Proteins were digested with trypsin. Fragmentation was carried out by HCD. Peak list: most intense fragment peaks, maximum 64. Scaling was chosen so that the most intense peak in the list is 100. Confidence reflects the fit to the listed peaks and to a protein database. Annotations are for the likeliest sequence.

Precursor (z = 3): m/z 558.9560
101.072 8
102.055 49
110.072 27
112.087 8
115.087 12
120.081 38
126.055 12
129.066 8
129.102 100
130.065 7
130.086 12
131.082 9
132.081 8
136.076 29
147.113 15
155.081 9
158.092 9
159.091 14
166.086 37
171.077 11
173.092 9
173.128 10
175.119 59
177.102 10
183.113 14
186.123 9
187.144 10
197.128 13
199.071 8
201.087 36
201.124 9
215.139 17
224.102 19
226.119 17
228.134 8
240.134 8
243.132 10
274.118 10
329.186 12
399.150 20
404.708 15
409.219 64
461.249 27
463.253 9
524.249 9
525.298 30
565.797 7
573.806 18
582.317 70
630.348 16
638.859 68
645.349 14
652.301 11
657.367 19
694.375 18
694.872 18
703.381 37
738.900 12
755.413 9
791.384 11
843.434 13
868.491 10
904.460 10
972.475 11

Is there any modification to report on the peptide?
Yes, this peptide carries cyclisation to pyroglutamate on the N-terminus.

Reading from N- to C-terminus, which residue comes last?
It is arginine (R).

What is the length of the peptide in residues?
It has 14 residues.

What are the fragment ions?
y9++ at 582.317 | y10++ at 638.859 | y3 at 409.219 | y1 at 175.119 | imm(E) at 102.055 | y11++ at 703.381 | internal-AE at 201.087 | y8++ at 525.298 | imm(Y) at 136.076 | y7++ at 461.249 | b4 at 399.150 | y11-NH3++ at 694.872 | y9-NH3++ at 573.806 | y11-H2O++ at 694.375 | internal-EL-CO at 215.139 | y10-NH3++ at 630.348 | y6++ at 404.708 | y12++ at 738.900 | a2 at 171.077 | y6-NH3 at 791.384 | y5 at 652.301 | internal-EL at 243.132 | y7-NH3 at 904.460 | y4 at 524.249 | internal-AE-CO at 173.092 | y1-NH3 at 158.092 | imm(Q) at 101.072 | imm(R-NH3) at 112.087 | b2 at 199.071 | internal-LN at 228.134

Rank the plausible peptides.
{"[Gln->pyro-Glu]-QSAELNKLRQDYAR": "99%"}

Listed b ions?
b2 and b4.

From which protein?
Kinectin (KTN1, Q86UP2), residues 444 to 457.